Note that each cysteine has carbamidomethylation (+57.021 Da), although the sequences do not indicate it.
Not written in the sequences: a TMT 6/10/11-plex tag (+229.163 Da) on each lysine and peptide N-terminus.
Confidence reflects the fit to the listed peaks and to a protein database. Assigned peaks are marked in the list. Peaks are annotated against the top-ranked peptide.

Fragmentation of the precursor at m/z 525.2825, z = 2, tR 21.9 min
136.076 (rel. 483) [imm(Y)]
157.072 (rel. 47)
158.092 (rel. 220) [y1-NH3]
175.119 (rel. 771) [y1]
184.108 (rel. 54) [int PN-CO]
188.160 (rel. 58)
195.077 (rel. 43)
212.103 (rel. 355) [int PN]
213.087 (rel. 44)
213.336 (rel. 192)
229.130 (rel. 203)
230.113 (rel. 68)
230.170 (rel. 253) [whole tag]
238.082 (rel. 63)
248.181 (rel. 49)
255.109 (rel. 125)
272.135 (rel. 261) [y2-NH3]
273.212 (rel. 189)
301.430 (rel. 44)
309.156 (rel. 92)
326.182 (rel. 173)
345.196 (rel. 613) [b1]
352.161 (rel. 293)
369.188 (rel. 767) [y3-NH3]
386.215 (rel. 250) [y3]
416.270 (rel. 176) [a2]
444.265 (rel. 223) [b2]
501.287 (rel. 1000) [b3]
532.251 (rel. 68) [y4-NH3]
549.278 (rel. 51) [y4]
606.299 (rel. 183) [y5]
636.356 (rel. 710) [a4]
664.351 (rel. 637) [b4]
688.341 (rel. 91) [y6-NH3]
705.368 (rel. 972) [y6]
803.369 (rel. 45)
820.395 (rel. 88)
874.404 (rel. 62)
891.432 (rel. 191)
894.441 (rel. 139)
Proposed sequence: DVGYPNR
ID confidence: 0.99
PTMs: only the fixed ones
Chemical formula: C43[13C]4H73N12[15N]O14
Theoretical neutral mass: 1048.5504 Da
Matched intensity: 79%
Bonds covered: 5 of 6
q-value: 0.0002
Species: Mus musculus
Order not shown by the fragments: P5-N6

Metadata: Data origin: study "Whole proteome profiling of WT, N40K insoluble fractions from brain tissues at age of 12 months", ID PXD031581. Sample from Mus musculus. Sample conditions: run type: fraction series; material: hippocampus; time: 12 months of age; extract: RIPA-insoluble fraction (8 M urea, 2% SDS); tmt mix: wild type and N40K transgenic; fraction: 28. The peptides result from digestion with trypsin. MS instrument: Q Exactive HF | fragmentation: HCD.